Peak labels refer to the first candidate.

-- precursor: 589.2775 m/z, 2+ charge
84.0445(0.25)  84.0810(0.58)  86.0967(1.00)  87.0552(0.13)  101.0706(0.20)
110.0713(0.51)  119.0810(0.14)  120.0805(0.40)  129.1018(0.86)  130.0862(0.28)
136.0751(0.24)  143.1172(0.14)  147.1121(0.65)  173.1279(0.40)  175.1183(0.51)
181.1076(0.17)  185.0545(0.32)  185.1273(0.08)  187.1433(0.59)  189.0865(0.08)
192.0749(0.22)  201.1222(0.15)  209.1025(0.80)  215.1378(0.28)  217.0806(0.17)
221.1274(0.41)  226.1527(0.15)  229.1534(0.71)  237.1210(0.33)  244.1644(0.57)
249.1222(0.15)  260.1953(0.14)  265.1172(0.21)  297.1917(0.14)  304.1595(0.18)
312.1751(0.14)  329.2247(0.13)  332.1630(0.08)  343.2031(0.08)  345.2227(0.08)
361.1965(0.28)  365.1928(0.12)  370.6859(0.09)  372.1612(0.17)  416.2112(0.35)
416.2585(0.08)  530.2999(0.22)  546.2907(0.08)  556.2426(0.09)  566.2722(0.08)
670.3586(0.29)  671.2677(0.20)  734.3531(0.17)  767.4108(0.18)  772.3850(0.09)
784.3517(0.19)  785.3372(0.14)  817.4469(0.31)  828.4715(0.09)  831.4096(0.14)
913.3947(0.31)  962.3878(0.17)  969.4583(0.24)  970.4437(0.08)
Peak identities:
84.0445,imm(Q-NH3)
84.0810,imm(K-NH3)
101.0706,imm(Q)
110.0713,imm(H)
129.1018,y1-H2O
130.0862,y1-NH3
136.0751,imm(Y)
147.1121,y1
181.1076,a2
209.1025,b2
226.1527,y2-H2O
244.1644,y2
372.1612,b3
785.3372,b7-H2O
Proposed sequence: AHYQMATMPK
Chance of being right: 90%
Alternatives: none
Precursor error: -1.3 ppm
Bond coverage: 4 of 9
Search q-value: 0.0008
Protein's organism: Saccharomyces cerevisiae
Precursor neutral mass: 1176.540 Da

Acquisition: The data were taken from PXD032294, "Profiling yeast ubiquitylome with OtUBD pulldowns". Source species: Saccharomyces cerevisiae. Sample conditions: material: whole cell lysate, affinity pulldown eluate; medium: YPD; time: mid-exponential phase. The digesting enzyme was trypsin. These spectra were measured on Q Exactive.